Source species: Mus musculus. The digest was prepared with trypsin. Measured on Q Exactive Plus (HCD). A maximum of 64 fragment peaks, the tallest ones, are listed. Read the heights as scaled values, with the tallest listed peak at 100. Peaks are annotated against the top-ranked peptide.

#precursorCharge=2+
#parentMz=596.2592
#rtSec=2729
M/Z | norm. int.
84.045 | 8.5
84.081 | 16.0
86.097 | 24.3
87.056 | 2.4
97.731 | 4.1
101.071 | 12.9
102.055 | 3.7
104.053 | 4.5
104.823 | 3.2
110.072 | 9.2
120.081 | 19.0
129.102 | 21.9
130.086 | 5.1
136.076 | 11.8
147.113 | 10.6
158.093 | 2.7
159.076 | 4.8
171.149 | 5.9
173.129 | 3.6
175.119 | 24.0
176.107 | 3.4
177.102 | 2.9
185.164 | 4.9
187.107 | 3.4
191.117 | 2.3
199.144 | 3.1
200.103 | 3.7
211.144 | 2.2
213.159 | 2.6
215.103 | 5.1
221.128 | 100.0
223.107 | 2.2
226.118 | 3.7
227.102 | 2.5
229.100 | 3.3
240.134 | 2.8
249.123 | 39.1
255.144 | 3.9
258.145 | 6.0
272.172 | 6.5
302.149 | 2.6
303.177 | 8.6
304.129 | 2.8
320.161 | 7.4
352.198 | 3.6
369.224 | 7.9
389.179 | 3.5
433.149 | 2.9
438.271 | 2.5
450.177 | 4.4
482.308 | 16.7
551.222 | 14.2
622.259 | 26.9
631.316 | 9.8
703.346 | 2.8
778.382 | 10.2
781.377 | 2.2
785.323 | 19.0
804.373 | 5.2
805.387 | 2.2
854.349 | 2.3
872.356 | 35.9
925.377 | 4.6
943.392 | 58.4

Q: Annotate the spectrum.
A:
175.119: y1 +R
450.177: y3 +C(cam)D
551.222: y4 +T
622.259: y5 +A
785.323: y6 +Y
872.356: y7 +S
943.392: y8 +A
249.123: b2 +TF
320.161: b3 +A
158.093: y1-17
433.149: y3-17
854.349: y7-18
925.377: y8-18
302.149: b3-18
389.179: b4-18
221.128: a2
159.076: internal AS
120.081: imm(F)
136.076: imm(Y)

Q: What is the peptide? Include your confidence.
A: TFASYATC(cam)DR
Posterior probability: 99%

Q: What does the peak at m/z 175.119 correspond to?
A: Peak m/z 175.119 -> y1: the last residue (R), charge 1+.